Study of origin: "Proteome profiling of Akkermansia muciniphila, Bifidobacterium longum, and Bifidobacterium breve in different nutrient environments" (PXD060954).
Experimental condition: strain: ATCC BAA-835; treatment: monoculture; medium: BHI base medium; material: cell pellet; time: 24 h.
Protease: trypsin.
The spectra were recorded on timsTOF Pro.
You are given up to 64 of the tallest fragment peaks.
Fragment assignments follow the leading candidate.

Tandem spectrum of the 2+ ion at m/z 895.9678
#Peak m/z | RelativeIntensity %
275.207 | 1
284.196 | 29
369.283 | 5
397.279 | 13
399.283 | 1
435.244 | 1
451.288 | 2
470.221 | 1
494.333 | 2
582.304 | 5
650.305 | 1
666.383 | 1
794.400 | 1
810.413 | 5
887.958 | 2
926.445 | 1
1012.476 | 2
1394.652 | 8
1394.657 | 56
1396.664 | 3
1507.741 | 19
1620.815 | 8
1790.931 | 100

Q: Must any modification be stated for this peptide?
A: The answer is yes: carbamidomethylation on C14.

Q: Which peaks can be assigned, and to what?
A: 275.207 y2 | 284.196 b3 | 369.283 a4 | 397.279 b4 | 435.244 y3 | 470.221 int PGDLS | 494.333 b5 | 582.304 y4 | 666.383 b7 | 810.413 y6 | 1012.476 y8 | 1394.657 y12 | 1507.741 y13 | 1620.815 y14 | 1790.931 parent

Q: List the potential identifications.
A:
- AVLLPGDLSDEVFC[Carbamidomethyl]KK, 0.99

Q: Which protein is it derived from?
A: Uncharacterized oxidoreductase YghA (Amuc_0777, B2UQ76), residues 107 to 122.